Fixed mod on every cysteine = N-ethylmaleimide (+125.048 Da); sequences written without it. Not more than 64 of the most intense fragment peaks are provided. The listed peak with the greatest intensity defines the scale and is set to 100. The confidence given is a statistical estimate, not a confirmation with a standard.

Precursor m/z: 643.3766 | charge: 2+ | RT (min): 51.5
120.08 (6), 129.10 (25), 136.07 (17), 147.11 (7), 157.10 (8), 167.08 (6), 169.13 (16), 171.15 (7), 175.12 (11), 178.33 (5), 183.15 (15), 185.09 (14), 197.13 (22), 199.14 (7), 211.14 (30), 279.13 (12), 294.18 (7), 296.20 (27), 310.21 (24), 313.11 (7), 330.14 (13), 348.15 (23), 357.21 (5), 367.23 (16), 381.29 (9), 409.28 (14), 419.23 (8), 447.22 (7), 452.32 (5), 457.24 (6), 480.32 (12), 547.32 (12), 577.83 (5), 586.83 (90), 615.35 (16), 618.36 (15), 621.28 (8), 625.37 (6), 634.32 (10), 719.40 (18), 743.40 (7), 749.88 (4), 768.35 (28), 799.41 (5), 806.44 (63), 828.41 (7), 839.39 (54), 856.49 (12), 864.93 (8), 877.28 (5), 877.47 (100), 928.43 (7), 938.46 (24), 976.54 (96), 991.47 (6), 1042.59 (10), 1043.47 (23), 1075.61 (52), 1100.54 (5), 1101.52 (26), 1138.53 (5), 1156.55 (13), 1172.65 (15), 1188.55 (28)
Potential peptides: {"IPVVASTASATLR": "99%"}
Modifications: none; Calculated monoisotopic mass: 1284.7402 Da; Error: -1.2 ppm; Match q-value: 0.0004; Measured neutral mass: 1284.739 Da; Residues whose order the peaks leave open: S9-L12
Fragment assignments: 169.13: int(PV-CO), 171.15: int(VV-CO), 175.12: y(1), 183.15: a(2), 197.13: int(PV), 199.14: int(VV), 211.14: b(2), 296.20: int(PVV), 310.21: b(3), 357.21: int(VVAS), 367.23: int(PVVA), 381.29: a(4), 409.28: b(4), 452.32: a(5), 480.32: b(5), 547.32: y(5), 577.83: y(12)-H2O²⁺, 586.83: y(12)²⁺, 618.36: y(6), 719.40: y(7), 806.44: y(8), 877.47: y(9), 976.54: y(10), 1075.61: y(11), 1172.65: y(12)

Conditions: Species listed for the study: Yarrowia lipolytica and Rhodotorula toruloides. For digestion, trypsin was used. The peptide ions were fragmented by HCD.